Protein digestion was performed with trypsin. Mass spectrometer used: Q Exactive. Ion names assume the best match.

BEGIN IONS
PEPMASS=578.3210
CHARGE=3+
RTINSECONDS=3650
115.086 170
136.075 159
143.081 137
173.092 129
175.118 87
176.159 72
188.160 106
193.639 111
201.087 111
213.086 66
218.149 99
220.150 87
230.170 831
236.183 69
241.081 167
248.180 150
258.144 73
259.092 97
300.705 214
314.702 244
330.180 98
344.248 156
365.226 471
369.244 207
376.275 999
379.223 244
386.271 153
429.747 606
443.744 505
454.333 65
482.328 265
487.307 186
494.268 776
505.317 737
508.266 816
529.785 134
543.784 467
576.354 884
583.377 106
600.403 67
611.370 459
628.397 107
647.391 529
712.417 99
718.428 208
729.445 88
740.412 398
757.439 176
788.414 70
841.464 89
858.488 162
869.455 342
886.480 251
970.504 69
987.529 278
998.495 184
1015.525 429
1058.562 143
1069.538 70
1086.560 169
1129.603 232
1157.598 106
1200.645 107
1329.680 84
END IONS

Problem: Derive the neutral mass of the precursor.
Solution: Using (m/z − 1.00728) × 3, the mass is 1731.941 Da.

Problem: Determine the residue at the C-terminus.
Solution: It is lysine (K).

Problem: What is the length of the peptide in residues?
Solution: It has 11 residues.

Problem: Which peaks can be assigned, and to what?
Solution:
376.275 y1
505.317 y2
576.354 y3
647.391 y4
718.428 y5
386.271 b1
193.639 b1++
628.397 b3
314.702 b3++
757.439 b4
379.223 b4++
886.480 b5
443.744 b5++
1015.525 b6
508.266 b6++
1086.560 b7
543.784 b7++
1157.598 b8
487.307 y2-H2O
1329.680 y10-H2O
482.328 b2-NH3
611.370 b3-NH3
740.412 b4-NH3
869.455 b5-NH3
998.495 b6-NH3
1069.538 b7-NH3
600.403 a3
729.445 a4
858.488 a5
987.529 a6
1058.562 a7
1129.603 a8
115.086 AA-CO internal
143.081 AA internal
173.092 EA-CO internal
201.087 EA internal
241.081 EE-H2O internal
259.092 EE internal
230.170 whole tag

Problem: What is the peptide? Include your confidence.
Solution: (+229.16)-RLEEEEAAAEK(+229.16) [99%]

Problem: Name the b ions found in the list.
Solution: b1, b3, b4, b5, b6, b7 and b8.

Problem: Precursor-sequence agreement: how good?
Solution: The theoretical m/z is 578.3209, which gives an error of +0.2 ppm.

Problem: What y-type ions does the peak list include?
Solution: y1, y2, y3, y4 and y5.